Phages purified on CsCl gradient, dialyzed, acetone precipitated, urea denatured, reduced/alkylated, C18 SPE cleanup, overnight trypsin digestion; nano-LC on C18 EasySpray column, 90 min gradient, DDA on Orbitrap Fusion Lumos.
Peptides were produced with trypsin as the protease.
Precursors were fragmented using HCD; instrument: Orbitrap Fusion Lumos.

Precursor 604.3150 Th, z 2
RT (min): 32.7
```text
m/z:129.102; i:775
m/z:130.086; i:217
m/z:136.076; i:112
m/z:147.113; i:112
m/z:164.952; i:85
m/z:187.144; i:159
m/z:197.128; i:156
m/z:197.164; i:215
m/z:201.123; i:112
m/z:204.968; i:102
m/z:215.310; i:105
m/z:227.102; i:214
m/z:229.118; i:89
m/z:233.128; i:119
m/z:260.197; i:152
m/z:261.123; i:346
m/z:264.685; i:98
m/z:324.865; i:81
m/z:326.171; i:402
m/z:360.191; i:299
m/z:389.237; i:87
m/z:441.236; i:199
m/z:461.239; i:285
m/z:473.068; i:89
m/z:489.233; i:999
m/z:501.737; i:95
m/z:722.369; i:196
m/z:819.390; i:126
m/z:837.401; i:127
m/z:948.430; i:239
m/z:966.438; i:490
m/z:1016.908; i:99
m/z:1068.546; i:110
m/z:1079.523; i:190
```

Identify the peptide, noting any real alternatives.
KIEDFGEEIK
Confidence: 99%
Alternative assignments: nothing close

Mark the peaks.
129.102 y1-H2O+ | 966.438 y8+ | 948.430 b8+ | 130.086 y1-NH3+ | 722.369 y6+ | 1079.523 y9+ | 260.197 y2+ | 837.401 y7+ | 819.390 b7+ | 147.113 y1+ | 389.237 y3+

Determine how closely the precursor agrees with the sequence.
The m/z should be 604.3139 in theory, so the error is +1.8 ppm.

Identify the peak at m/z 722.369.
m/z: 722.369 | Ion: y6+ | Description: the last 6 residues (FGEEIK), charge 1+

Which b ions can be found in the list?
b7 and b8.